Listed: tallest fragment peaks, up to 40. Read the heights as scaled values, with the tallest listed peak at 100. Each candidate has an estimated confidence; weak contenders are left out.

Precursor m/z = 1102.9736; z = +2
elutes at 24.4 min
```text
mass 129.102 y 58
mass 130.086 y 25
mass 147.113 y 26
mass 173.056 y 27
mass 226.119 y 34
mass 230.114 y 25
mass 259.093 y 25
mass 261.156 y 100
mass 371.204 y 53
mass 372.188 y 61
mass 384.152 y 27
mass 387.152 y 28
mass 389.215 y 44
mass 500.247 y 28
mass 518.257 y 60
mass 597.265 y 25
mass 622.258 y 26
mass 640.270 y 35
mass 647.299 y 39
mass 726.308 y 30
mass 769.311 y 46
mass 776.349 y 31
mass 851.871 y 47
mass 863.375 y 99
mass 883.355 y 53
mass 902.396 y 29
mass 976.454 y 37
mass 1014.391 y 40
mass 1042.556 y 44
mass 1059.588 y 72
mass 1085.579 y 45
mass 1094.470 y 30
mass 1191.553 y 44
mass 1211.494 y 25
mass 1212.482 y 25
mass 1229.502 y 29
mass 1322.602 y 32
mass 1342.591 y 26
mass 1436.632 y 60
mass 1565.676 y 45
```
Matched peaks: [(147.113, "y1 +K"), (261.156, "y2 +N"), (389.215, "y3 +Q"), (518.257, "y4 +E"), (647.299, "y5 +E"), (776.349, "y6 +E"), (863.375, "y7 +S"), (976.454, "y8 +L"), (1191.553, "y10 +SQ"), (1322.602, "y11 +M"), (1436.632, "y12 +N"), (1565.676, "y13 +E"), (851.871, "y14²⁺ +H"), (902.396, "y15²⁺ +T"), (173.056, "b1 +[+43.0058]-E"), (640.270, "b5"), (769.311, "b6 +E"), (883.355, "b7 +N"), (1014.391, "b8 +M"), (129.102, "y1-H2O"), (130.086, "y1-NH3"), (371.204, "y3-H2O"), (372.188, "y3-NH3"), (500.247, "y4-H2O"), (384.152, "b3-H2O"), (622.258, "b5-H2O"), (230.114, "int TQ"), (259.093, "int EE"), (387.152, "int EEQ")]
Top hit: [+43.0058]-ETQTHENMSQLSEEEQNK (prob. 99%)
Molecular formula: C86H137N27O39S; Explained intensity: 76%; Backbone bonds with an ion: 15 of 17; Species: Homo sapiens; Residues the ladder does not order: T2-Q3, S9-Q10

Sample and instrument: The analysed material came from Homo sapiens. The sample: clinical group: histologically normal; time: adult; material: monocytes; extract: basic reversed-phase peptide fractionation; method: basic reversed-phase fractionation, LTQ Orbitrap Elite; fraction: 05. Digestion of the proteins employed trypsin. Fragmentation was done with HCD.